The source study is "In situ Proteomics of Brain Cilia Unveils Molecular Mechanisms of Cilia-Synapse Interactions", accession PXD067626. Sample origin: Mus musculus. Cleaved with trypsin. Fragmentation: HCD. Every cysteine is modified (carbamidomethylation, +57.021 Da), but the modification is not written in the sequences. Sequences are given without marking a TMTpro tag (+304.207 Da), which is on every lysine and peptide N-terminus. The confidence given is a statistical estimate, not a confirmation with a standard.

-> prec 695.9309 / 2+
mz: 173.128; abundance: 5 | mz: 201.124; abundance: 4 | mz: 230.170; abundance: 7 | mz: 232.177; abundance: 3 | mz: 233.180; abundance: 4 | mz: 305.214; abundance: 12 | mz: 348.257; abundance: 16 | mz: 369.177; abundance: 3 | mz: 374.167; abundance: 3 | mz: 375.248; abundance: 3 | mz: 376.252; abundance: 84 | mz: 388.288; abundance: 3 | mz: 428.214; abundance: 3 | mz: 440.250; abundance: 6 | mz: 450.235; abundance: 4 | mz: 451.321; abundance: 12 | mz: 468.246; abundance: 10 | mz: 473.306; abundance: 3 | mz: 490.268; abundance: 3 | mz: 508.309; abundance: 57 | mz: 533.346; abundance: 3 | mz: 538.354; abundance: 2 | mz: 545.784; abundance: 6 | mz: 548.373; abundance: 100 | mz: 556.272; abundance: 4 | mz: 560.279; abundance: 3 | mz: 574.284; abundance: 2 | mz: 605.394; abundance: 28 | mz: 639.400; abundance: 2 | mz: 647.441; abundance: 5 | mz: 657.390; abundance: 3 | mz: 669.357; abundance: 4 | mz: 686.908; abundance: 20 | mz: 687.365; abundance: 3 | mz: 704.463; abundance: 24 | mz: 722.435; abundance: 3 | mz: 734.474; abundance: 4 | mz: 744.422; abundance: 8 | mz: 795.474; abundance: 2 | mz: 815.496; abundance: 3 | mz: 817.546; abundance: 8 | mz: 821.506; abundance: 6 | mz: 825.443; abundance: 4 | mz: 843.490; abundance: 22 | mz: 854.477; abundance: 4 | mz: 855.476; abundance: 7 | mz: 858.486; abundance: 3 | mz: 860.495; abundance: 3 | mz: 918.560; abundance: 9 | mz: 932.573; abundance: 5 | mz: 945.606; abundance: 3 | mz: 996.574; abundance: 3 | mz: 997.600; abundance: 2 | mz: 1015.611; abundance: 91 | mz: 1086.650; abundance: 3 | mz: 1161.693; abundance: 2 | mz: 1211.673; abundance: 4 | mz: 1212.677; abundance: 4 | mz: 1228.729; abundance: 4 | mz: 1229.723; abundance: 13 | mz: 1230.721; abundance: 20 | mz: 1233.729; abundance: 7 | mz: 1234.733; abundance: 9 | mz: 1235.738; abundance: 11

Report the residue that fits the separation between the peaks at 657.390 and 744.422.
Observed 87.032, residue mass 87.032, matched to serine (S).

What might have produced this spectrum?
APPSSVPK
P(correct): 99%

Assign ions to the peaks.
mz,ion
548.373,y2+
1015.611,y7+
376.252,b1+
508.309,y7++
843.490,b6+
348.257,a1+
305.214,tag ion
451.321,y1+
468.246,int. PPSSV
918.560,y6+
744.422,b5+
821.506,y5+
647.441,y3+
734.474,y4+
369.177,int. PPSS
815.496,a6+
473.306,b2+
657.390,b4+
997.600,y7-H2O+

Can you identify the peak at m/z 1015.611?
At m/z 1015.611: y7+, corresponding to the last 7 residues (PPSSVPK), charge 1+.

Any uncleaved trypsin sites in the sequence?
None.

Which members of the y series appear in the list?
y1, y2, y3, y4, y5, y6 and y7.

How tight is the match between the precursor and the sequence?
Computed m/z 695.9311, giving -0.3 ppm error.